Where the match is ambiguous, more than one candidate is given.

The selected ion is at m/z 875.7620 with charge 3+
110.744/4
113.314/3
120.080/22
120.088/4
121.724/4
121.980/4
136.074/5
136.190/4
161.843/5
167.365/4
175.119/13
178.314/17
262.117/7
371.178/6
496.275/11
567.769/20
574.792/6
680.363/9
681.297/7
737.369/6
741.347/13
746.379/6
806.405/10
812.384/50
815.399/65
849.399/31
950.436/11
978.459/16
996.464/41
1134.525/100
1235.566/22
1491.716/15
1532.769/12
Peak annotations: y1 175.12, y7 681.30, y9 849.40, y10 950.44, y12 1134.53, y12 2+ 567.77, y13 1235.57, y16 1532.77, y17 2+ 815.40, b8 741.35, b8 2+ 371.18, b9 812.38, b11 996.46, b16 1491.72, b16 2+ 746.38, y17-H2O 2+ 806.41, b11-H2O 978.46, b16-H2O 2+ 737.37, int. PPSLT 496.28
Peptide: HASISSSAAPSPPSLTPSTPASSSASSR
Estimated confidence: 90%
Formula: C108H177N33O43
Precursor error: -1.4 ppm
Explained intensity: 82%
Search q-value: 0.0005
Stretches of unproven order: H1-A8, P10-S11, P13-L15, P17-S18, P20-A21, S22-S27

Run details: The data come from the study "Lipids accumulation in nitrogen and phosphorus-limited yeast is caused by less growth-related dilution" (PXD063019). Species listed for the study: Yarrowia lipolytica and Rhodotorula toruloides. Sample conditions: strain: IFO0880; material: cells; method: label-free data-dependent acquisition, Orbitrap Fusion Lumos. The proteins were cleaved with trypsin. Fragment ions were generated by HCD.